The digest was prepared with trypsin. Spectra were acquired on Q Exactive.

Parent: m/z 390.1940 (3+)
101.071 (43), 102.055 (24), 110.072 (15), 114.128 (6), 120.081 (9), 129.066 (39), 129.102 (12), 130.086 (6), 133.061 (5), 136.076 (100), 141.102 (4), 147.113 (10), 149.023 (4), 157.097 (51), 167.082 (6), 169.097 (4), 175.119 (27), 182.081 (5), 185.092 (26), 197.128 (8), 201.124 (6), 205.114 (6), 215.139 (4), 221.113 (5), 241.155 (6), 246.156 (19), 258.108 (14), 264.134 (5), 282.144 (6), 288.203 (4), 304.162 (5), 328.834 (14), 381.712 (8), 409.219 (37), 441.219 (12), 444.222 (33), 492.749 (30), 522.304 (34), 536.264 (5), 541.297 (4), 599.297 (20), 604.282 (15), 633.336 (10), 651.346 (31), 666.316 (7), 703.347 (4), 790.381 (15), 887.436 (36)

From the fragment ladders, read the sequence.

From precursor m/z 390.1940 and charge 3+, the neutral mass comes to 1167.560 Da.

Here is the y series, read from the C-terminus and starting from water plus a proton (19.018):
y1 175.119: +156.101 = R
y2 304.162: +129.043 = E
y3 441.219: +137.057 = H
y4 604.282: +163.063 = Y
y5 703.347: +99.065 = V
y6 790.381: +87.034 = S
y7 887.436: +97.055 = P
What is left from the last y ion to MH+: 281.13 = residues left unassigned

b ions in order from the N-terminus, measured from a proton (1.007):
b2 185.092: +184.085 = maybe P + S; order not shown
b3 282.144: +97.052 = P

From these steps alone: (184.085 Da)PPSVYHER.

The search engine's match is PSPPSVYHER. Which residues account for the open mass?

184.085: PS, 184.085 by calculation
Its calculated mass is 1167.567 Da, and the precursor gives 1167.560.

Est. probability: 90%
Fragment assignments: 102.055 immonium E, 110.072 immonium H, 136.076 immonium Y, 157.097 a2, 167.082 b2-H2O, 175.119 y1, 185.092 b2, 221.113 y3^2, 264.134 b3-H2O, 282.144 b3, 304.162 y2, 328.834 y8^3, 441.219 y3, 444.222 y7^2, 492.749 y8^2, 536.264 y9^2, 604.282 y4, 703.347 y5, 790.381 y6, 887.436 y7